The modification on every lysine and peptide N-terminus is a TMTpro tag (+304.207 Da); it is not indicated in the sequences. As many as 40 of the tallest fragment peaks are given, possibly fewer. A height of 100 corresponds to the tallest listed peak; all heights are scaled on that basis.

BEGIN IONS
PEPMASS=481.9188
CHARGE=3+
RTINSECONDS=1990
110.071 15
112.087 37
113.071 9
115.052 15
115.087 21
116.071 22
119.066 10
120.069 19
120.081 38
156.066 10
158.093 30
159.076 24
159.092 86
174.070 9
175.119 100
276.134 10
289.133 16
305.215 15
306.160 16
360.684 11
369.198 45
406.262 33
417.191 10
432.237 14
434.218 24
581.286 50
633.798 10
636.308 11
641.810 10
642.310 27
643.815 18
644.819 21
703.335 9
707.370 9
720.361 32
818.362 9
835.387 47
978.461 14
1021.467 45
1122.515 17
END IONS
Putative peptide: TWDRFQMR - 0.99
Mods: only the fixed ones
Formula: C58[13C]7H99N17[15N]2O16S
Error: -4.7 ppm
Intensity explained: 69%
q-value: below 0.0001
Protein match: Small ribosomal subunit protein uS10 (RPS20, P60866)
Residues: 76-83
Neutral mass: 1442.735 Da
Marked peaks:
immonium R-NH3 112.09
immonium F 120.08
y1-NH3 158.09
immonium W 159.09
y1 175.12
internal FQ 276.13
y2-NH3 289.13
cleaved tag 305.22
y2 306.16
y5-NH3++ 360.68
y5++ 369.20
b1 406.26
y3-NH3 417.19
b4++ 432.24
y3 434.22
y4 581.29
b3 707.37
y5-NH3 720.36
y6-NH3 835.39
y7-NH3 1021.47

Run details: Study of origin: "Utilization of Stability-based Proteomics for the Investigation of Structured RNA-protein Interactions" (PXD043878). Derived from Homo sapiens. Protease: trypsin. Data were collected with HCD fragmentation on Orbitrap Exploris 480.